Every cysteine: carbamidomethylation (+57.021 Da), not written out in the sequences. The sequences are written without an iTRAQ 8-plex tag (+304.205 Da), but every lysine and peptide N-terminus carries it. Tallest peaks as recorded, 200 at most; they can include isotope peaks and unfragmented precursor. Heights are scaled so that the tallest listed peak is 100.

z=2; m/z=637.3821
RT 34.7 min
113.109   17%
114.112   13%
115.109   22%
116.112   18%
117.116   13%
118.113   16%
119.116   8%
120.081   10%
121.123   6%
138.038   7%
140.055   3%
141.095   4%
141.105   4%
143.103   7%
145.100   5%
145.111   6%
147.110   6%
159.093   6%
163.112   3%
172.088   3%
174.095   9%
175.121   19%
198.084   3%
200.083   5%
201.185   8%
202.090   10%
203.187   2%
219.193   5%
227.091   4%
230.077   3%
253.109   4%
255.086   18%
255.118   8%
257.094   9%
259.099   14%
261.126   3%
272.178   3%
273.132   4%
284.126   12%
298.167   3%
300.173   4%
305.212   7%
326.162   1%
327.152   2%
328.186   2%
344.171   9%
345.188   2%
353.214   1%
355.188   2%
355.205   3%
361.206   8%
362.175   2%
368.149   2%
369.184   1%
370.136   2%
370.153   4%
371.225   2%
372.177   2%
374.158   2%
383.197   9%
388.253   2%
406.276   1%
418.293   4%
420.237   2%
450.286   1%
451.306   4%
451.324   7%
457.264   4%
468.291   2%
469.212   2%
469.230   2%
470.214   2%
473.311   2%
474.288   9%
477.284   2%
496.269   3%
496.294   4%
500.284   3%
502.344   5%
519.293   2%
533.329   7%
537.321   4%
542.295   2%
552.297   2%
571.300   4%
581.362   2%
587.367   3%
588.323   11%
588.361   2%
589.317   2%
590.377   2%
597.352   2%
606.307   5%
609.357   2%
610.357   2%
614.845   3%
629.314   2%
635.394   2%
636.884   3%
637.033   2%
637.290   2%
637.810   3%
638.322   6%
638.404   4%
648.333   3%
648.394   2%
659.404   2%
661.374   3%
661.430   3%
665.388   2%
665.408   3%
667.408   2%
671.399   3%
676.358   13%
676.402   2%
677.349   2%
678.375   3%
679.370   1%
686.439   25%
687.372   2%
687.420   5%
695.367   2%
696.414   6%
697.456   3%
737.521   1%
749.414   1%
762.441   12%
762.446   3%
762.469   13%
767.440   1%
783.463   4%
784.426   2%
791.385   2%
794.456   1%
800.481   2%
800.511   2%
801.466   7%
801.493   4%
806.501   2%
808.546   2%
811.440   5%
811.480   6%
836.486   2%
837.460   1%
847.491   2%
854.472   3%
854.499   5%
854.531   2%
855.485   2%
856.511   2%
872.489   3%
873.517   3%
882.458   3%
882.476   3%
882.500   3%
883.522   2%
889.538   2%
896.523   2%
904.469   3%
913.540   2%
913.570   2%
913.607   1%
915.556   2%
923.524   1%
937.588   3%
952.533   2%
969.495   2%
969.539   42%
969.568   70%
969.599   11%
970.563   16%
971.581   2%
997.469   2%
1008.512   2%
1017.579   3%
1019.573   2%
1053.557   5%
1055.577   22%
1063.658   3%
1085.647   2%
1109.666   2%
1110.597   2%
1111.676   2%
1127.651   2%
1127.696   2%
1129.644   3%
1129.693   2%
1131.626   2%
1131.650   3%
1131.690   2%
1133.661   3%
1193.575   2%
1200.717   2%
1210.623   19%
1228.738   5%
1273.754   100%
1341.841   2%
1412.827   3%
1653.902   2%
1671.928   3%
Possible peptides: {"PADVLLWR": "85%", "something unlisted": "15%"}
Chemical formula: C53[13C]7H96N15[15N]O14 | Calculated mass: 1272.7497 Da | Precursor error: -0.1 ppm | Explained intensity: 31% | Residues whose order the peaks leave open: none
Fragment annotation: 175.121 y1+ | 361.206 y2+ | 474.288 y3+ | 587.367 y4+ | 686.439 y5+ | 801.466 y6+ | 872.489 y7+ | 473.311 b2+ | 588.323 b3+ | 800.481 b5+ | 913.570 b6+ | 344.171 y2-NH3+ | 457.264 y3-NH3+ | 783.463 y6-H2O+ | 784.426 y6-NH3+ | 854.499 y7-H2O+ | 1273.754 precursor+ | 159.093 imm W | 305.212 intact tag | 113.109 tag reporter | 114.112 tag reporter | 115.109 tag reporter | 116.112 tag reporter | 117.116 tag reporter | 118.113 tag reporter | 119.116 tag reporter

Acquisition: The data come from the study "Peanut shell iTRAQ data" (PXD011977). Sample source (organism): Arachis hypogaea. Sample conditions: run type: fraction series; material: shell; extract: high-pH reversed-phase peptide fraction; itraq channels: mixed treatment conditions. Cleavage enzyme: trypsin. The instrument in this experiment was TripleTOF 5600.